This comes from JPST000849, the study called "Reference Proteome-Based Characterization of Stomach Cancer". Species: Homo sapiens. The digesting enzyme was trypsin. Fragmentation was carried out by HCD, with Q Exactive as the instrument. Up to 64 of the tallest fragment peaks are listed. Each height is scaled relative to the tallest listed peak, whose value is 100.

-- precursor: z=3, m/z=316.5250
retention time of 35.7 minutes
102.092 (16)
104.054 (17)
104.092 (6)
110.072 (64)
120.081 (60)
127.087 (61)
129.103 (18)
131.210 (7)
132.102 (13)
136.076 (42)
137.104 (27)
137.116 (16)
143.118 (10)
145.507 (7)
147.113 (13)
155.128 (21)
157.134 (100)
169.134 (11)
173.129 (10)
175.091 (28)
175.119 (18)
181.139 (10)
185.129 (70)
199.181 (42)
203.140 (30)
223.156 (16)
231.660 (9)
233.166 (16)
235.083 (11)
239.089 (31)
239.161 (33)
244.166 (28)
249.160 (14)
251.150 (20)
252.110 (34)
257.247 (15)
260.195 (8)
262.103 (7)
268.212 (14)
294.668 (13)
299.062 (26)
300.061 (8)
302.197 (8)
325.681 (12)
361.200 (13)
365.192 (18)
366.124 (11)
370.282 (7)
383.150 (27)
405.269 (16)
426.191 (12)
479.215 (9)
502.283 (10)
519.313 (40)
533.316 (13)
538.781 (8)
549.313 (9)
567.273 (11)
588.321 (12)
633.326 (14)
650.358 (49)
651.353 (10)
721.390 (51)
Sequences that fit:
  ILAMNHLK(+8.01), probability 0.99
Formula: C36[13C]6H74N10[15N]2O10S; Calculated monoisotopic mass: 946.5514 Da; Error: +1.9 ppm; Explained intensity: 33%; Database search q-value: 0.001; Protein: HEAT repeat-containing protein 1 (HEATR1, Q9H583); Measured neutral mass: 946.553 Da; Residues the ladder does not order: none
Ion assignments: 155.128: y1, 268.212: y2, 405.269: y3, 203.140: y3++, 519.313: y4, 650.358: y5, 325.681: y5++, 721.390: y6, 361.200: y6++, 137.116: y1-H2O, 502.283: y4-NH3, 633.326: y5-NH3, 199.181: a2, 365.192: int(NHL), 383.150: int(MNH), 104.054: imm M, 110.072: imm H